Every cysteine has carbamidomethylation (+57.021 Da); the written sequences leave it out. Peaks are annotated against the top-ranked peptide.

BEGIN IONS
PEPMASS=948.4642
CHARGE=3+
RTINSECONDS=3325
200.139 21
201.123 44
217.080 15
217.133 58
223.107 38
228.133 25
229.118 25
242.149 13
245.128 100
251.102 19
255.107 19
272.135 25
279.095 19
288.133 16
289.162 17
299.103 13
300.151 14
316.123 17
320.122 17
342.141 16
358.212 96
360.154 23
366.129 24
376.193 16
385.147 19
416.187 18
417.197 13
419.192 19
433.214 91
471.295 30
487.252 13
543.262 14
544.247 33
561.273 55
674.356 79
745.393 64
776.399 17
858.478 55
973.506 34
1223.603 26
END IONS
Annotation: 289.162: y2 | 376.193: y3 | 433.214: y4 | 561.273: y5 | 674.356: y6 | 745.393: y7 | 858.478: y8 | 973.506: y9 | 487.252: y9^2+ | 1223.603: y11 | 419.192: b4 | 776.399: b7 | 272.135: y2-NH3 | 416.187: y4-NH3 | 543.262: y5-H2O | 544.247: y5-NH3 | 201.123: internal-LS | 217.080: internal-DT | 217.133: internal-PF-CO | 223.107: internal-SY-CO | 229.118: internal-ID | 242.149: internal-LQ | 245.128: internal-PF | 251.102: internal-SY | 279.095: internal-YD | 288.133: internal-TW | 320.122: internal-GFD | 358.212: internal-PFL | 360.154: internal-FDP | 366.129: internal-SYD | 417.197: internal-SIDT | 471.295: internal-PFLL
Proposed peptide: VGFDPFLLSIDTWESYDLALQGSNR
Estimated probability: 90%
Mods: none; Chemical formula: C130H191N31O41; Share of listed intensity explained: 89%; Backbone bonds with an ion: 11 of 24; From protein: Xaa-Pro aminopeptidase 2 (XPNPEP2, O43895); Location: 154-178; Neutral mass: 2842.371 Da

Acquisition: This one is from Homo sapiens. Enzyme used for proteolysis: trypsin. The method of fragmentation was HCD.